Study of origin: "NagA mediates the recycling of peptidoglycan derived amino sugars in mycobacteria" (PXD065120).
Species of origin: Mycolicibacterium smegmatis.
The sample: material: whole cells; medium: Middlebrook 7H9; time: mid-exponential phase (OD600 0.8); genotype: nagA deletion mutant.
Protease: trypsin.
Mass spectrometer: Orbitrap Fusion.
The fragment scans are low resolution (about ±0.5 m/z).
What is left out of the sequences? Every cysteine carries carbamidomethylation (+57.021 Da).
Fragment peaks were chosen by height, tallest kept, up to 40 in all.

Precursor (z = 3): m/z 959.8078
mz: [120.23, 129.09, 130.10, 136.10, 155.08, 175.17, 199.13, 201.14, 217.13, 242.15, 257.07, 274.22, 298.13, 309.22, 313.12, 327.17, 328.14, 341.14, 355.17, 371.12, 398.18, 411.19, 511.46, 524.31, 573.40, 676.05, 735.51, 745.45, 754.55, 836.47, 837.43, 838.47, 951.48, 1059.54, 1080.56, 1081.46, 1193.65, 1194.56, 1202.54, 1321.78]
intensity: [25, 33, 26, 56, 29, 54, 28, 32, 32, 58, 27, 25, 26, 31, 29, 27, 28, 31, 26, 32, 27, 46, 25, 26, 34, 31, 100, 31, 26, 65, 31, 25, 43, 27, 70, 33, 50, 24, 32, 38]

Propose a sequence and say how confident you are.
GPSLEASM[+15.9949]SYYLIQQIEDTPNIHVR
Probability correct: 99%
Not ruled out: nothing close

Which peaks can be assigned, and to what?
imm Y: 136.10
b2: 155.08
y1: 175.17
b3: 242.15
y2: 274.22
a4: 327.17
b4: 355.17
y3: 411.19
y4: 524.31
y6: 735.51
y7: 836.47
y7+i: 837.43
y8: 951.48
y9: 1080.56
y9+i: 1081.46
y10: 1193.65
y10+i: 1194.56
b11: 1202.54
y11: 1321.78